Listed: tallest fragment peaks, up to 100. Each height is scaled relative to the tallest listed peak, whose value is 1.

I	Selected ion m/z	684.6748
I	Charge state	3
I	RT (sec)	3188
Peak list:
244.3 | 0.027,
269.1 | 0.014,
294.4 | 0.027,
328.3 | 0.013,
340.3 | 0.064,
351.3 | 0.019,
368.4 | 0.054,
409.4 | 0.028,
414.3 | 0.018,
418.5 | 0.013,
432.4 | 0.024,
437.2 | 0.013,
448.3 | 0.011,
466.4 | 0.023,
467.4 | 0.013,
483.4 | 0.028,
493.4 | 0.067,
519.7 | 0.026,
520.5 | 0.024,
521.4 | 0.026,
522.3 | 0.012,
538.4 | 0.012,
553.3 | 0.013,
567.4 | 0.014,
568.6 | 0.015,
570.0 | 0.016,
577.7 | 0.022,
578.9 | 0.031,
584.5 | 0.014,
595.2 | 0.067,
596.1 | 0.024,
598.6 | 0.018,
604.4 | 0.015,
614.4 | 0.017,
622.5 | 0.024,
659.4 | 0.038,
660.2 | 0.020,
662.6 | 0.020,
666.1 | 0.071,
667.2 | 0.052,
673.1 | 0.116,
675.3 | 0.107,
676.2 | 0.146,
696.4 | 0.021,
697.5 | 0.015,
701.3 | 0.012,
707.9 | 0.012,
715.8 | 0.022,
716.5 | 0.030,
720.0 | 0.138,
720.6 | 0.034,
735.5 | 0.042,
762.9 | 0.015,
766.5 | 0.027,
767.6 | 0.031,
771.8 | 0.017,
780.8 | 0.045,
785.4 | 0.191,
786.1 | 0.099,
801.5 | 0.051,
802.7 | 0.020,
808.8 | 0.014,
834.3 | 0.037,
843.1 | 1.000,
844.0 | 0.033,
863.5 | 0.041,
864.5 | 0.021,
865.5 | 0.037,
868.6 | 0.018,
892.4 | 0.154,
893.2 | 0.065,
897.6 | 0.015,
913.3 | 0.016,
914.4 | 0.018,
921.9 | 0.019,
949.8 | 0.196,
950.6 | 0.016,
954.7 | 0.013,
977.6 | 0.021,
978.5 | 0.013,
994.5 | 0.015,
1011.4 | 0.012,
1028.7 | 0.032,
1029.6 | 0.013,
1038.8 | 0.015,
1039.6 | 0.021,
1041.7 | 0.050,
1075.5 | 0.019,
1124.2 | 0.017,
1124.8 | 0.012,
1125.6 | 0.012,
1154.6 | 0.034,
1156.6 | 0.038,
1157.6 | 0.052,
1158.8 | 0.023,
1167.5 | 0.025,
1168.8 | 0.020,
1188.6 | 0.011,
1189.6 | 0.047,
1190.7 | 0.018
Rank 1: GPNVDMSR[Label:13C(6)]PDIEIEGPEGK[Label:13C(6)] (firm, 99%)
Mods: a heavy SILAC label on R8 and a heavy SILAC label on K19 | Monoisotopic mass: 2051.0032 Da | Mass error: -0.3 ppm | Matched intensity: 49% | Backbone bonds with an ion: 11 of 18 | Protein match: AHNAK nucleoprotein (Ahnak, E9Q616) | Residues: 2401-2419 | Species: Mus musculus | Observed mass: 2051.003 Da
Fragment annotation: 466.4 (b5-NH3) | 483.4 (b5) | 493.4 (y5) | 622.5 (y6) | 659.4 (b12^2) | 676.2 (y12^2) | 720.0 (y13^2) | 735.5 (y7) | 785.4 (y14^2) | 843.1 (y15^2) | 863.5 (b8) | 892.4 (y16^2) | 949.8 (y17^2) | 977.6 (y9) | 978.5 (y9 isotope) | 1189.6 (y11) | 1190.7 (y11 isotope)

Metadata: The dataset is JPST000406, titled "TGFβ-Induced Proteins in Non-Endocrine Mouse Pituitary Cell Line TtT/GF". Sample: Mus musculus. The sample: strain: TtT/GF; material: cultured cells; silac mix: vehicle (light) and SB431542 TGFβ receptor I inhibitor (heavy); fraction: fraction 3. Digestion: trypsin. Measurements were performed with LTQ Orbitrap as the instrument. Expect fragment mass errors of up to 0.5 m/z.